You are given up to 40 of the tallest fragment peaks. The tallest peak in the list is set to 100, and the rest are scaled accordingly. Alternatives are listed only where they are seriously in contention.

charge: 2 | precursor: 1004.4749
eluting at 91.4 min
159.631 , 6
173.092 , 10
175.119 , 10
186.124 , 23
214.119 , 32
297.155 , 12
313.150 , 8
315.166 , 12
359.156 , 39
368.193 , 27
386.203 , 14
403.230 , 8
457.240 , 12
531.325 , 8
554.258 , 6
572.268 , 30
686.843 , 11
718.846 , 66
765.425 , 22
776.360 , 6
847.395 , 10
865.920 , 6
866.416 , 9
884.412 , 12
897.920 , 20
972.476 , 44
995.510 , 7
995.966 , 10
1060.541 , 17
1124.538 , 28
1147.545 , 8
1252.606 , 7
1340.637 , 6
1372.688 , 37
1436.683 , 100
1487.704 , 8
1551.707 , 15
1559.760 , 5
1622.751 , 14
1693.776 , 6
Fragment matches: 175.12 = y(1) +R; 403.23 = y(3) +LD; 531.33 = y(4) +K; 765.43 = y(6) +AY; 1124.54 = y(9) +PM[Oxidation]D; 1252.61 = y(11) +GA; 1436.68 = y(13) +PS; 718.85 = y(13)++; 1551.71 = y(14) +D; 776.36 = y(14)++; 1622.75 = y(15) +A; 1693.78 = y(16) +A; 847.40 = y(16)++; 897.92 = y(17)++ +T; 214.12 = b(2) +NV; 315.17 = b(3) +T; 386.20 = b(4) +A; 457.24 = b(5) +A; 572.27 = b(6) +D; 884.41 = b(10); 1060.54 = y(9)-CH4SO; 1372.69 = y(13)-CH4SO; 686.84 = y(13)-CH4SO++; 1487.70 = y(14)-CH4SO; 865.92 = y(17)-CH4SO++; 297.16 = b(3)-H2O; 368.19 = b(4)-H2O; 554.26 = b(6)-H2O; 186.12 = a(2); 972.48 = precursor-CH4SO++; 995.97 = precursor-NH3++; 173.09 = internal TA; 313.15 = internal PSGA; 359.16 = internal TAAD; 866.42 = y(17)-CH4SO++ isotope
Rank 1: NVTAADPSGAPM[Oxidation]DAYKLDR - 99%
Modified residues: oxidation on M12
Molecular formula: C84H134N24O31S
Theoretical neutral mass: 2006.9368 Da
Error: -0.8 ppm
Backbone bonds with an ion: 11 of 18
Source protein: Nuclear pore complex protein Nup133 (Nup133, Q9VCW3)
Protein's organism: Drosophila melanogaster
Precursor neutral mass: 2006.935 Da
Residues the ladder does not order: N1-V2, P7-S8, G9-A10, P11-D13, A14-Y15, L17-D18

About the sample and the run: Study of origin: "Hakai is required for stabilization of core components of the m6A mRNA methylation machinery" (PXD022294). Organism(s): Drosophila melanogaster. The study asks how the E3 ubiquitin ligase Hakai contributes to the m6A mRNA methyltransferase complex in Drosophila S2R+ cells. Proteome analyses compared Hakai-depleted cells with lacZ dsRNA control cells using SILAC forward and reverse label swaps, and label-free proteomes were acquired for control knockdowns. Proteins were proteolysed with trypsin. The instrument was Q Exactive Plus, and the fragmentation method was HCD.